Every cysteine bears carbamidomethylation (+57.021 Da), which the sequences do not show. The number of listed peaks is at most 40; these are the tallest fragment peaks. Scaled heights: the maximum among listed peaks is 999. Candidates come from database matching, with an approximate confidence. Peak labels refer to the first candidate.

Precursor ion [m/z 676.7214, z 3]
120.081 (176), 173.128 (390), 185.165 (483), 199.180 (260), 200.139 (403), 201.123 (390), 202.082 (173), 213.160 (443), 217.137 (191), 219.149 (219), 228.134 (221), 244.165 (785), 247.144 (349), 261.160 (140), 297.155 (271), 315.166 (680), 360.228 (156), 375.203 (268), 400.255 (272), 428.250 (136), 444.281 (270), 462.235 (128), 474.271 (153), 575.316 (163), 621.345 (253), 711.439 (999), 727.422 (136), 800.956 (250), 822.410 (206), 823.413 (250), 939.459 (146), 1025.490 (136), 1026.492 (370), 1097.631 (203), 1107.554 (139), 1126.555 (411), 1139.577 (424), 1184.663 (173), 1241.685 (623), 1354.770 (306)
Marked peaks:
| m/z | ion |
|---|---|
| 244.165 | y2 +PK |
| 444.281 | y4 +SL |
| 711.439 | y7 +PAV |
| 1097.631 | y10 +GSK[+114.0429] |
| 1184.663 | y11 +S |
| 1241.685 | y12 +G |
| 621.345 | y12^2 |
| 1354.770 | y13 +I |
| 727.422 | y14^2 +V |
| 800.956 | y15^2 +F |
| 201.123 | b2 +LS |
| 315.166 | b3 +N |
| 428.250 | b4 +I |
| 575.316 | b5 +F |
| 297.155 | b3-18 |
| 173.128 | a2 |
| 400.255 | a4 |
| 185.165 | internal VI-28 |
| 200.139 | internal NI-28 |
| 202.082 | internal SN |
| 213.160 | internal VI |
| 219.149 | internal FV-28 |
| 228.134 | internal NI |
| 247.144 | internal FV |
| 261.160 | internal IF |
| 360.228 | internal IFV |
| 375.203 | internal NIF |
| 462.235 | internal SNIF |
| 474.271 | internal NIFV |
| 120.081 | F immonium |
Sequence: LSNIFVIGSGSK[+114.0429]PAVSLPK, 0.99
Modifications: a diglycine remnant of ubiquitin on K12; Monoisotopic mass: 2027.1415 Da; Precursor error: +0.4 ppm; Matched intensity: 79%; Bonds covered: 11 of 18; Protein match: 40S ribosomal protein S4 (A0A0F7SUM4); Measured neutral mass: 2027.142 Da

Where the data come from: The sample was prepared from Phaffia rhodozyma. Sample details: strain: CBS 6938; material: cells; time: 12 h culture; extract: K-ε-GG ubiquitin remnant peptide enrichment. The enzyme used for digestion was trypsin. Fragmentation was carried out by HCD, with Q Exactive HF-X as the instrument.